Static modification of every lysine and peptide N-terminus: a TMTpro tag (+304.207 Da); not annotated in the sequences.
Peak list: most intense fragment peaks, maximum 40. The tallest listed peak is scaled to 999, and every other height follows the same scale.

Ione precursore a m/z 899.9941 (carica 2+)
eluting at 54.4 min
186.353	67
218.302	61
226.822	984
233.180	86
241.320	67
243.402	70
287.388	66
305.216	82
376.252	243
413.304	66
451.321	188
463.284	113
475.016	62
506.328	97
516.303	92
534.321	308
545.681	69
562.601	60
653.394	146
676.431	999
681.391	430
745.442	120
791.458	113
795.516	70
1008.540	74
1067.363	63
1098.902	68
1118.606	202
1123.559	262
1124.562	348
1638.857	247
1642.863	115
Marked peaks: 451.321: y(1) | 676.431: y(3) | 791.458: y(4) | 1118.606: y(7) | 376.252: b(1) | 463.284: b(2) | 534.321: b(3) | 681.391: b(4) | 1008.540: b(7) | 1123.559: b(8) | 506.328: a(3) | 653.394: a(4) | 305.216: whole tag | 1124.562: b(8) 13C
Sequence: ASAFPTEDPQK, probability 0.99
Calculated mass: 1797.9758 Da | Mass error: -1.2 ppm | Bond coverage: 7 of 10

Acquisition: Enzymatic digestion was performed using trypsin. For these measurements the instrument was Orbitrap Fusion Lumos.